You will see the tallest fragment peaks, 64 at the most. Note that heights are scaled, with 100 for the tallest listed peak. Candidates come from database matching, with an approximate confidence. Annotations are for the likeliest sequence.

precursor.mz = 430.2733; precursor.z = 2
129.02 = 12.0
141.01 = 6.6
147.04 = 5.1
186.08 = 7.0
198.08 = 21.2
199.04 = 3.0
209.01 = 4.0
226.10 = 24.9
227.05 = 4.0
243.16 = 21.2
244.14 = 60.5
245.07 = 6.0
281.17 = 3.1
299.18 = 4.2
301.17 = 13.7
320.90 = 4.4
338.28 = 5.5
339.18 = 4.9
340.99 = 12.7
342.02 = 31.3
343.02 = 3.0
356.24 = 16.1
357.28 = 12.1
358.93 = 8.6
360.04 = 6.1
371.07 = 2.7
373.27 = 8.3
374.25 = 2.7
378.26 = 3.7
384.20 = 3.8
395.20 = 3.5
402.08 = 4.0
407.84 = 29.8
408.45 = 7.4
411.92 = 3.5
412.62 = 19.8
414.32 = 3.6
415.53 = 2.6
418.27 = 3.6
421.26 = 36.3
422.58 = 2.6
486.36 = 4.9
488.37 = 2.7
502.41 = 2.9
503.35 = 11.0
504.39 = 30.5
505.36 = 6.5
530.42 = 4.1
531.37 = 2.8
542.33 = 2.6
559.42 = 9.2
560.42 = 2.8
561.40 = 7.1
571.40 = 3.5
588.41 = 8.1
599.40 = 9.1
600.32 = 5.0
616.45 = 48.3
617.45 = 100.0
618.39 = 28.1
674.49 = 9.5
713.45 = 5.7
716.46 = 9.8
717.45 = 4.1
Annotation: no assignments
Proposed sequence: no reliable match

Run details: The sample is from Mus musculus. Sample conditions: strain: Neuro2A; material: cells; extract: FLAG immunoprecipitate. The proteins were cleaved with trypsin. The experiment used LTQ Orbitrap as its mass spectrometer. Fragments were measured at unit resolution, so match them within 0.5 m/z.